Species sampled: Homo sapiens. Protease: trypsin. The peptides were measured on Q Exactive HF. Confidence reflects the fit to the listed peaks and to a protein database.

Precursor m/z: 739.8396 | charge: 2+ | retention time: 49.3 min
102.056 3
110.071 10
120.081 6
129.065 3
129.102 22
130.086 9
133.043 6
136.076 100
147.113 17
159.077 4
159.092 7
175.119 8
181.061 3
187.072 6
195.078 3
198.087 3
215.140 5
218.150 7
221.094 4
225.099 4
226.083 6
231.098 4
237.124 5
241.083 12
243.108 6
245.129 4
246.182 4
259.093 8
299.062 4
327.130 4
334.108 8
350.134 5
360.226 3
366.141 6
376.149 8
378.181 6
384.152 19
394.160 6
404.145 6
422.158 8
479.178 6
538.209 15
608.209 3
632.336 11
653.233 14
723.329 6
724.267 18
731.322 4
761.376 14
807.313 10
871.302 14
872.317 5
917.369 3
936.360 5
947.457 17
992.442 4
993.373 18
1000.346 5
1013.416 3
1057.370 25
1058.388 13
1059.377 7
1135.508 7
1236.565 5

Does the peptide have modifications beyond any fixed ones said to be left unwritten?
Negative.

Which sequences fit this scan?
* QNTGMWESNANVK | 99%

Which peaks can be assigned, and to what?
y1+ = 147.11, y2+ = 246.18, y3+ = 360.23, y6+ = 632.34, y7+ = 761.38, y8+ = 947.46, y10+ = 1135.51, y11+ = 1236.57, b2+ = 243.11, y1-H2O+ = 129.10, y1-NH3+ = 130.09, b2-H2O+ = 225.10, b2-NH3+ = 226.08, b3-NH3+ = 327.13, b4-NH3+ = 384.15, precursor-NH3++ = 731.32, imm(E) = 102.06, imm(W) = 159.09

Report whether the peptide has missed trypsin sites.
Count: 0.

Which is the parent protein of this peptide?
Integrin alpha-M (ITGAM, P11215), residues 437 to 449.